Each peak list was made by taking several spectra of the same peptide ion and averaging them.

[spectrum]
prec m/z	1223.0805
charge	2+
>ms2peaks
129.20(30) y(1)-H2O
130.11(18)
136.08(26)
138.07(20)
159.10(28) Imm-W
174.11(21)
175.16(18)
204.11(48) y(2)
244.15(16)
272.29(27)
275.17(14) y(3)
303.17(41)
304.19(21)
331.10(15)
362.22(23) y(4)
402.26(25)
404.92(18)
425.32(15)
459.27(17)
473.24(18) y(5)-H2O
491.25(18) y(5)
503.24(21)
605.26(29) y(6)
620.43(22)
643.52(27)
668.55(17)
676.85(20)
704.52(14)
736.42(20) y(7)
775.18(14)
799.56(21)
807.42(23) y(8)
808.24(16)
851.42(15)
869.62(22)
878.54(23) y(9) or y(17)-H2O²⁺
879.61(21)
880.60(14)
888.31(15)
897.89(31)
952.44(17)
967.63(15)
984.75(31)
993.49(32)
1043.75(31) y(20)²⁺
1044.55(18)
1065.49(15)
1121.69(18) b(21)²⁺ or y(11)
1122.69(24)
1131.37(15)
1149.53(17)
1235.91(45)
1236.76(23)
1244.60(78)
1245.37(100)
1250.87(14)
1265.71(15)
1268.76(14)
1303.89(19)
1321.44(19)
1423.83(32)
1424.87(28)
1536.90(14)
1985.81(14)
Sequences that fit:
1. MEVTPNHTLTVTGWAAMNESAGK (firm)
Explained intensity: 21%

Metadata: Sample origin: Zea mays. Fragmentation: HCD. Fragment tolerance: 0.5 m/z.